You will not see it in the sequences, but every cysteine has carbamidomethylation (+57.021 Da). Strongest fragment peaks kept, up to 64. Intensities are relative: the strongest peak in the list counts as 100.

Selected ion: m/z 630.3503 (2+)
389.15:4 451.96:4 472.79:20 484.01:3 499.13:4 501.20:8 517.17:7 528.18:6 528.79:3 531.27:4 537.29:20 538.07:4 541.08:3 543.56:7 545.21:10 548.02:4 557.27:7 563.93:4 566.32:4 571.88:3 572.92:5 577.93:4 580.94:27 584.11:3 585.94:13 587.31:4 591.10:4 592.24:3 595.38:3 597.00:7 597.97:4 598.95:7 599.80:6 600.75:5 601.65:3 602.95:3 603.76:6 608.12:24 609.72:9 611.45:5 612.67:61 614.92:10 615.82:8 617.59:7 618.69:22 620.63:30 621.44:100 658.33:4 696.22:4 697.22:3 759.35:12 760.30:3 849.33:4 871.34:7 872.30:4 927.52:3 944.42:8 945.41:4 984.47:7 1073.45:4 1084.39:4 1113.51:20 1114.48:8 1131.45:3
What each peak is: y3 +LEK (389.15); y4 +R (545.21); y5 +L (658.33); y6 +T (759.35); y8 +GQ (944.42); y8++ (472.79); y9 +E (1073.45); y9++ (537.29); y10++ +S (580.94); b5 (501.20); b8 +TLR (871.34); b9 +L (984.47); b10 +E (1113.51); y8-NH3 (927.52); b6-H2O (584.11); p-H2O++ (621.44); y6 isotope (760.30); b8 isotope (872.30); y8 isotope (945.41); b10 isotope (1114.48)
Matches:
1. VSEGQTLRLEK (firm, 99%)
Molecular formula: C53H94N16O19; Theoretical neutral mass: 1258.6881 Da; Error: -1.6 ppm; Bond coverage: 9 of 10; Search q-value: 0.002; Source protein: Large ribosomal subunit protein bL21 (rplU, Q9KUT0); Species: Vibrio cholerae; Neutral mass: 1258.686 Da; Residues whose order the peaks leave open: G4-Q5

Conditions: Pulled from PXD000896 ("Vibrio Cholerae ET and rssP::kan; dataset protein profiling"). Sample organism: Vibrio cholerae. Pooled culture supernatants (20 µg protein) run on 10% Bis-Tris gel, cut into ten segments, reduced, alkylated, trypsin-digested; nanoLC-MS/MS on NanoAcquity with LTQ Orbitrap Velos, data-dependent top-15 acquisition. Sample details: strain: N16961 (El Tor O1); material: culture supernatant; genotype: rssP::kan (rhombosortase VC1981 insertion mutant); medium: LB broth; fraction: gel segment 10. Digest: trypsin. Instrument: LTQ Orbitrap Velos. Low-resolution MS/MS; allow 0.5 m/z on fragment masses.